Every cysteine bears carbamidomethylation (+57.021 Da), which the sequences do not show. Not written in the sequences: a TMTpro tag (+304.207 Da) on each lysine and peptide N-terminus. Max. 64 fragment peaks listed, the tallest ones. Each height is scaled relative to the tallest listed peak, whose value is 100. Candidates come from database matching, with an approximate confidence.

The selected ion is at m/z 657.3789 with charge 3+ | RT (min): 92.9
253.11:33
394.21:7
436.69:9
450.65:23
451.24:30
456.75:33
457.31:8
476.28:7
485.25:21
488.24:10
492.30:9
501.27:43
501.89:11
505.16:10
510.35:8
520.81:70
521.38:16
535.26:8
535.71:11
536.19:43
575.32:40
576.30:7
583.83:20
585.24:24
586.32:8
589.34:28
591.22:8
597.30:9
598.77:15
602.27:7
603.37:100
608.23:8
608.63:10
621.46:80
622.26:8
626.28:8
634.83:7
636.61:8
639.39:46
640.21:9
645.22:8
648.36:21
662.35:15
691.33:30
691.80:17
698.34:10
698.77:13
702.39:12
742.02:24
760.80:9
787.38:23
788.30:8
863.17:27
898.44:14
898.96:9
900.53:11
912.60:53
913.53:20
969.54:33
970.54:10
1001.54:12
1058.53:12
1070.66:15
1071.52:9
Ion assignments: 488.24 y4+, 589.34 y5+, 702.39 y6+, 912.60 y8+, 456.75 y8++, 969.54 y9+, 485.25 y9++, 1070.66 y10+, 536.19 y10++, 698.34 y13++, 476.28 b2+, 575.32 b3+, 787.38 b5+, 394.21 b5++, 900.53 b6+, 1001.54 b7+, 501.27 b7++, 1058.53 b8+, 634.83 b10++, 691.33 b11++, 742.02 b12++, 863.17 b14++, 898.44 b15++, 520.81 b8-H2O++, 576.30 b3+ iso1, 788.30 b5+ iso1, 913.53 y8+ iso1, 970.54 y9+ iso1, 1071.52 y10+ iso1
Peptide call: GNVPDITGPLITELAR - 99%
PTMs: only the fixed ones
Elemental formula: C81[13C]7H149N21[15N]2O27
Precursor mass error: -1.0 ppm
Matched intensity: 50%
Backbone bonds with an ion: 11 of 15
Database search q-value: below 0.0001
Residues the ladder does not order: G1-N2, P4-D5, P9-L10, E13-L14

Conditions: Species sampled: Streptomyces formicae. Experimental condition: material: whole-cell biomass; medium: SFM agar; time: 5 days growth. Proteins were cut into peptides with trypsin. Instrument and fragmentation method: Orbitrap Eclipse, CID. Expect fragment mass errors of up to 0.5 m/z.